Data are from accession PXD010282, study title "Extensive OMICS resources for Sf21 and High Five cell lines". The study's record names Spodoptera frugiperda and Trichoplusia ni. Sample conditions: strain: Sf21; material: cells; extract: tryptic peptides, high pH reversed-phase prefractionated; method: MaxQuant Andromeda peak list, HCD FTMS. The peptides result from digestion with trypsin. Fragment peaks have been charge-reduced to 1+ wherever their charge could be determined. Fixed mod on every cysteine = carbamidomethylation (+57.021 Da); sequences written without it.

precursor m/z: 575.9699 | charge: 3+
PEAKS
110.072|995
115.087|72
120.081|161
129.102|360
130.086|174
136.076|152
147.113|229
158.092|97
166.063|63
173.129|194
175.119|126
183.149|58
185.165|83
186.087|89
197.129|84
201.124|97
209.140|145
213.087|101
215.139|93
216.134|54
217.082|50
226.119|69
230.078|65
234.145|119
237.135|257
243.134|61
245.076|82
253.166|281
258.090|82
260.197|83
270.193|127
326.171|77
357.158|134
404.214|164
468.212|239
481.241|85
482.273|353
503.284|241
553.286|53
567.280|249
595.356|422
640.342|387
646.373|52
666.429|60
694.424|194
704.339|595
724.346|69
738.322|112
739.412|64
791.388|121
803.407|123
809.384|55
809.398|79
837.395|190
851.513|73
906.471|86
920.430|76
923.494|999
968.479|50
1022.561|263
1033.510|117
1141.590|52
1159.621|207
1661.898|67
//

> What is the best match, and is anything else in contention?
1. IRPDLVNDVHVSM[Oxidation]SK, secure

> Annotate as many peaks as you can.
imm. H	110.07
y1-H2O	129.10
y1-NH3	130.09
y1	147.11
b3-H2O++	175.12
int. VH-CO	209.14
int. PD	213.09
y2-H2O	216.13
int. ND	230.08
y2	234.15
int. VH	237.14
b2-NH3	253.17
b2	270.19
int. PDL	326.17
y4-CH4SO	404.21
y4	468.21
b4	482.27
y5-CH4SO	503.28
y5	567.28
b5	595.36
y6-CH4SO	640.34
a6	666.43
b6	694.42
y6	704.34
y7-CH4SO	739.41
y7	803.41
b8-NH3	906.47
b8	923.49
y9-CH4SO	968.48
b9	1022.56
b10	1159.62

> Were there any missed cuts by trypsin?
No site was missed.

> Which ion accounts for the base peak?
The signal at m/z 923.494 corresponds to b8, namely the first 8 residues (IRPDLVND), charge 1+.

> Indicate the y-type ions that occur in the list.
y1, y2, y4, y5, y6 and y7.

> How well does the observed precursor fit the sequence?
A theoretical m/z of 575.9699 puts the error at 0.0 ppm.